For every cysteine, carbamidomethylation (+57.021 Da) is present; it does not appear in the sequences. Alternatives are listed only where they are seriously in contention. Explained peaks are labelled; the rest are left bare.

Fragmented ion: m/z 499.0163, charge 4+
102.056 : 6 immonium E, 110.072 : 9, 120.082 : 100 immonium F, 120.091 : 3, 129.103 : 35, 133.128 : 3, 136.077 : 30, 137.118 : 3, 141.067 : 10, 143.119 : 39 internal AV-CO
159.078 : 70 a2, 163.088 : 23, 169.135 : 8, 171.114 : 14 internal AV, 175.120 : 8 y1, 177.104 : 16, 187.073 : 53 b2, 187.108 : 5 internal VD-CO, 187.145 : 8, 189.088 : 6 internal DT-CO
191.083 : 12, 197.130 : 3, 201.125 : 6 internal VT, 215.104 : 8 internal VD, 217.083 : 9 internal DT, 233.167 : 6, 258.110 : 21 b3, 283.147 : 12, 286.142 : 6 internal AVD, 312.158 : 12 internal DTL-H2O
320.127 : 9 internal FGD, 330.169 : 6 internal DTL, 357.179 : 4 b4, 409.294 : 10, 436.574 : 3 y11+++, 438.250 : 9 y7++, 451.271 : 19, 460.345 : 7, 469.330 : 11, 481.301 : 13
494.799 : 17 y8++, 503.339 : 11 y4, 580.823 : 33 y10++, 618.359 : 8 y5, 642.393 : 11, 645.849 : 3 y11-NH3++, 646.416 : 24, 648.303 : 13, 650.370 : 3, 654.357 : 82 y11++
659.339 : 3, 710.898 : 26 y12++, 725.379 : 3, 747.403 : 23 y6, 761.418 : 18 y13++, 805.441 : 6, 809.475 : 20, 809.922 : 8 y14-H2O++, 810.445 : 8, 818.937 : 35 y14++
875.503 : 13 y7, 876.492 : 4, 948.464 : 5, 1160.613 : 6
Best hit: DAAVDTLFGDLKEDKVTR, 99%
PTMs: none
Precursor mass error: +9.9 ppm
Cleavages seen: 13 of 17
From protein: Nuclear prelamin A recognition factor (NARF, Q9UHQ1)
Position in protein: 272-289
Protein's organism: Homo sapiens

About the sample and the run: The biological source of the sample is Homo sapiens. Experimental condition: extract: whole proteome; method: triplex SILAC (light/medium/heavy), basic reversed-phase fractionation, Q Exactive; silac mix: light lenalidomide 1 uM, medium lenalidomide 10 uM, heavy DMSO; fraction: 01. The digesting enzyme was trypsin. Note that fragmentation was by HCD.